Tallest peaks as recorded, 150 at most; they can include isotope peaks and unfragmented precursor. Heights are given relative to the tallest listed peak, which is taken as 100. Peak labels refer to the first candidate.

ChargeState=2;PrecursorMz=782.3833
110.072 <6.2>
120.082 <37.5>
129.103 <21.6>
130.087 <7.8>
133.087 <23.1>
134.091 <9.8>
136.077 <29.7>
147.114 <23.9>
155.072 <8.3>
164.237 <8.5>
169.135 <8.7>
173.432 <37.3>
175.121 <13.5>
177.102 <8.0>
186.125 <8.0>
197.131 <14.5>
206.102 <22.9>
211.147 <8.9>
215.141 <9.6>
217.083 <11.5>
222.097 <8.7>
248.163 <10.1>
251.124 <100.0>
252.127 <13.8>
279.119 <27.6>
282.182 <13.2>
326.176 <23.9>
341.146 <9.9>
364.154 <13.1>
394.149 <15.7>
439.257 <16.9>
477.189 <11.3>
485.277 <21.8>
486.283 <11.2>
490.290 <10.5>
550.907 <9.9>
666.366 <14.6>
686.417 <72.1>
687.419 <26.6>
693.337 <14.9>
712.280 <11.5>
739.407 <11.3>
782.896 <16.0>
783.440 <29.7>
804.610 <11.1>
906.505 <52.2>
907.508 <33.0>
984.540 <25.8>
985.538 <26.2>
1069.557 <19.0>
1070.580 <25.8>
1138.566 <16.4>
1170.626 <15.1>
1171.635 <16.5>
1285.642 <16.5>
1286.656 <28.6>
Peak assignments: 120.082 imm F, 129.103 y1-H2O, 130.087 y1-NH3, 136.077 imm Y, 147.114 y1, 169.135 PV-CO internal, 197.131 PV internal, 215.141 LT internal, 217.083 DT internal, 248.163 y2, 251.124 a2, 252.127 a2 M+1, 279.119 b2, 326.176 PVE internal, 364.154 FDT internal, 394.149 b3, 439.257 PVEL internal, 477.189 b4-H2O, 490.290 y4, 686.417 y6, 687.419 y6 M+1, 906.505 y8, 907.508 y8 M+1, 1069.557 y9, 1170.626 y10, 1171.635 y10 M+1, 1285.642 y11
Assignment: MFDTYGYPVELTK - 99%
Monoisotopic mass: 1562.7327 Da | Mass error: +12.4 ppm | Cleavages seen: 8 of 12 | Observed mass: 1562.752 Da

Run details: Proteins were digested with trypsin. How were the spectra acquired? On Orbitrap Fusion, using HCD.